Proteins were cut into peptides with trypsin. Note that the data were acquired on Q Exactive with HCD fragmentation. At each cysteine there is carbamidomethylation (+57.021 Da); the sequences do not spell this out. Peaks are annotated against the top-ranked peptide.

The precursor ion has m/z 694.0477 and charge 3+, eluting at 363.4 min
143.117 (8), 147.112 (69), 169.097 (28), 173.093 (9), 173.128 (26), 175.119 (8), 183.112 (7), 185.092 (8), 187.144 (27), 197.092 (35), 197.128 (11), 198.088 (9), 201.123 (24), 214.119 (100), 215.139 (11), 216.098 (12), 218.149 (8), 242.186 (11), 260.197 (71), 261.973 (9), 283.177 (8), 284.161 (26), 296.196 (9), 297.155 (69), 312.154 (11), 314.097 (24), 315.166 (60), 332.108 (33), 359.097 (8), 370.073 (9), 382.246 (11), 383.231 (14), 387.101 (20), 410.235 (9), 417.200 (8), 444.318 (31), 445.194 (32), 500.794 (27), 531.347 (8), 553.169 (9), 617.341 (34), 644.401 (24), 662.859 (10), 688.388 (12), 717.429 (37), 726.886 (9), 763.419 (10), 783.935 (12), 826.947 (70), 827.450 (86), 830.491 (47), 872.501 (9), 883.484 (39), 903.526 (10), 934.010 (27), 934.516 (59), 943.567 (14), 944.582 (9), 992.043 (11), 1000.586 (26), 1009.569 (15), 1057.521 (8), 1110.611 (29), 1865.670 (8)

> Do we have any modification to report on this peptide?
No, none to report.

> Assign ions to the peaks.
{"147.112": "y_1", "173.128": "int(LS-CO)", "183.112": "int(LS-H2O)", "187.144": "y_3++", "197.092": "b_2-NH3", "197.128": "int(TL-H2O)", "198.088": "int(NT-H2O)", "201.123": "int(LS)", "214.119": "b_2", "215.139": "int(TL)", "216.098": "int(NT)", "242.186": "y_2-H2O", "260.197": "y_2", "297.155": "b_3-H2O", "315.166": "b_3", "410.235": "b_4-H2O", "444.318": "y_4", "726.886": "y_13++", "826.947": "y_15++", "827.450": "y_15++ 13C", "872.501": "y_8", "883.484": "y_16++", "934.010": "y_17++", "934.516": "y_17++ 13C", "1009.569": "y_9", "1110.611": "y_10"}

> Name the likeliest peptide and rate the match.
VNTLSLENVTHEEAVAILK
Certainty: secure
Not ruled out: nothing close

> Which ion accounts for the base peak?
The signal at m/z 214.119 corresponds to b_2, namely the first 2 residues (VN), charge 1+.

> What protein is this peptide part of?
Uncharacterized protein (TRIADDRAFT_63520, B3RLX1, Trichoplax adhaerens), residues 225 to 243 (not unique: other genes encoding it, 1).

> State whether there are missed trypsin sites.
No missed cleavages.